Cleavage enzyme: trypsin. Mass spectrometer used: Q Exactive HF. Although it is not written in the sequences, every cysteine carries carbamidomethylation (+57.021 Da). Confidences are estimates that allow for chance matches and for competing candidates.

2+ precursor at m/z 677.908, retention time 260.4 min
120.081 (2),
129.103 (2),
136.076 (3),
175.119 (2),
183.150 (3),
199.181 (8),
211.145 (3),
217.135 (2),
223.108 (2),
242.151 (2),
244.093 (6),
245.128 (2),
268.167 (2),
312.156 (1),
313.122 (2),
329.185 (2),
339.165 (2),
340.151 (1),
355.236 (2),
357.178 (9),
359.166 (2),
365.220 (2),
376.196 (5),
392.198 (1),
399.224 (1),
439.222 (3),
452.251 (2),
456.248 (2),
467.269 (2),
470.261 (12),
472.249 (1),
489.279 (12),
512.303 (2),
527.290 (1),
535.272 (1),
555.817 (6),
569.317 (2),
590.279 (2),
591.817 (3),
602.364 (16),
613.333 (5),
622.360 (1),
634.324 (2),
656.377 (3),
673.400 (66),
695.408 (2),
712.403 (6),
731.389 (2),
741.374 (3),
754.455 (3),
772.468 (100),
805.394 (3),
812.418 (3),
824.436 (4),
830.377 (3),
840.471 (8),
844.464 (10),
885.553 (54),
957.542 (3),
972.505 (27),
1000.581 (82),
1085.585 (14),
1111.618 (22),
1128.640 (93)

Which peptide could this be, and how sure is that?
{"LIQDIVALLNSR": 0.99}

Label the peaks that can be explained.
175.119: y_1, 199.181: a_2, 242.151: int IQ, 244.093: int QD, 245.128: y_2-NH3, 355.236: b_3, 357.178: int IQD, 359.166: y_3-NH3, 376.196: y_3, 399.224: int DIVA, 452.251: b_4-H2O, 456.248: int QDIV, 470.261: b_4, 472.249: y_4-NH3, 489.279: y_4, 555.817: y_10-H2O 2+, 602.364: y_5, 656.377: y_6-NH3, 673.400: y_6, 754.455: y_7-H2O, 772.468: y_7, 885.553: y_8, 1000.581: y_9, 1111.618: y_10-NH3, 1128.640: y_10
Looks chimeric with: VAPLMQVFTFAK (2+, m/z 676.38): 268.167: b_3, 365.220: y_3, 613.333: y_5, 712.403: y_6